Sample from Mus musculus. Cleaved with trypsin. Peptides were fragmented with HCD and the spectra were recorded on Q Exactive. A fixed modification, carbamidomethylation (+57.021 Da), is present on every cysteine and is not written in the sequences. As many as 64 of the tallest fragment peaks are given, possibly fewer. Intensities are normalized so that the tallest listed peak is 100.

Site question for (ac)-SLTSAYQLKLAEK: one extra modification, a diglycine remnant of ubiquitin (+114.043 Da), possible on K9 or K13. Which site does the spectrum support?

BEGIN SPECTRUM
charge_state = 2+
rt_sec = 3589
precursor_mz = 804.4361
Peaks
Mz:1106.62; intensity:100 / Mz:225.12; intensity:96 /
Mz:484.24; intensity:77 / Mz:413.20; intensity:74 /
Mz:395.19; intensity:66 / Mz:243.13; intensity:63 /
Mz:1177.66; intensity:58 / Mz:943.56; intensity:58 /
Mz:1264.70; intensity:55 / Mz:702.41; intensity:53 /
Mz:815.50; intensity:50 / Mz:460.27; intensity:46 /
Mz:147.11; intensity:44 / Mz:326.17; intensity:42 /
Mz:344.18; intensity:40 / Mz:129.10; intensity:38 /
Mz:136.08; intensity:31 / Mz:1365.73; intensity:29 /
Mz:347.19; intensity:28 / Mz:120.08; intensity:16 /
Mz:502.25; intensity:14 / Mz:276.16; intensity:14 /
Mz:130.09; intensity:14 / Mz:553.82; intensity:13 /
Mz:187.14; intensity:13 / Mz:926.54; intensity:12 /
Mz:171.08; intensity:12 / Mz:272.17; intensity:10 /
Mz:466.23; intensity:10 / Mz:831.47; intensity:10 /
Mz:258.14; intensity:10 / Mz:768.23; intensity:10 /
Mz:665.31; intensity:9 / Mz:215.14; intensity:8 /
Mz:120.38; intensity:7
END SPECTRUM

The answer is K9, corresponding to (ac)-SLTSAYQLK(gg)LAEK. y1 at 147.11, y3 at 347.19 and y4 at 460.27 can be explained by K9 but not by K13.

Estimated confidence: near certain, 99%
Ions assigned:
147.11	y1
276.16	y2
347.19	y3
460.27	y4
702.41	y5
815.50	y6
943.56	y7
1106.62	y8
553.82	y8++
1177.66	y9
1264.70	y10
1365.73	y11
243.13	b2
344.18	b3
502.25	b5
665.31	b6
129.10	y1-H2O
130.09	y1-NH3
258.14	y2-H2O
926.54	y7-NH3
225.12	b2-H2O
326.17	b3-H2O
413.20	b4-H2O
484.24	b5-H2O
215.14	a2
136.08	immonium Y